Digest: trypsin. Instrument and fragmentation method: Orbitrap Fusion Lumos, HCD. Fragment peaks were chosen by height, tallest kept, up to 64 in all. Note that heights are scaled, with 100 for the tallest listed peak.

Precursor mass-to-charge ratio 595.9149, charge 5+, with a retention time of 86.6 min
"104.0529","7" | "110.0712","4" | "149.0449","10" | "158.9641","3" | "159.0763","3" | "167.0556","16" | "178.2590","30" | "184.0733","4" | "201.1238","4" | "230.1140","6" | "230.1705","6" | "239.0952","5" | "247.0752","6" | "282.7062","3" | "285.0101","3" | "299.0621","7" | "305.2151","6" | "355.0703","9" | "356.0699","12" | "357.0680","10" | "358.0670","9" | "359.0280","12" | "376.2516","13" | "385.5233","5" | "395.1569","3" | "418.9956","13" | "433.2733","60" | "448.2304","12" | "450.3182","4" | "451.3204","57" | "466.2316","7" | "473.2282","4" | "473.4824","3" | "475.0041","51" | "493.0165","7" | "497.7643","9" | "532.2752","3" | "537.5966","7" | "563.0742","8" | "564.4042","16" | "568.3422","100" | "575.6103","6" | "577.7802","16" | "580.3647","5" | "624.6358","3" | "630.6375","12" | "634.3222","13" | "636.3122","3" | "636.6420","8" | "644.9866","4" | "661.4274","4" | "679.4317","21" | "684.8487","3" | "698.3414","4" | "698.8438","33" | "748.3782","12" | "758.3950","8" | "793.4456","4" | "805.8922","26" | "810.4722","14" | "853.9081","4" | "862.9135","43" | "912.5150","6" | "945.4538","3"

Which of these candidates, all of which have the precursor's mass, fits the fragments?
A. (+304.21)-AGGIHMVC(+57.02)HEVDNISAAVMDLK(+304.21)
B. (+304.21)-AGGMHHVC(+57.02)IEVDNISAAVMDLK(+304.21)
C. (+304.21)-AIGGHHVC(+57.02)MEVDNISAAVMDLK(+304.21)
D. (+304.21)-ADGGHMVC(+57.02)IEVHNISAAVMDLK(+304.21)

Answer: B

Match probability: 99%
Matched peaks:
  433.27 b2
  451.32 y1
  862.91 b13^2
  698.84 b10^2
  805.89 b12^2
  679.43 y3
  577.78 b8^2
  564.40 y2
  810.47 y4
  634.32 b9^2
  376.25 b1
  448.23 b6^2
  748.38 b11^2
  497.76 b7^2
  758.40 b5
  537.60 b12^3
  466.23 b10^3
  104.05 immonium M
  575.61 b13^3
  230.11 int SAA
  305.22 tag ion
  247.08 int MD
  385.52 b8^3
  110.07 immonium H
  201.12 int IS
  853.91 b13-H2O^2
  661.43 y3-H2O
  793.45 y4-NH3
  282.71 y2^2
  159.08 int SA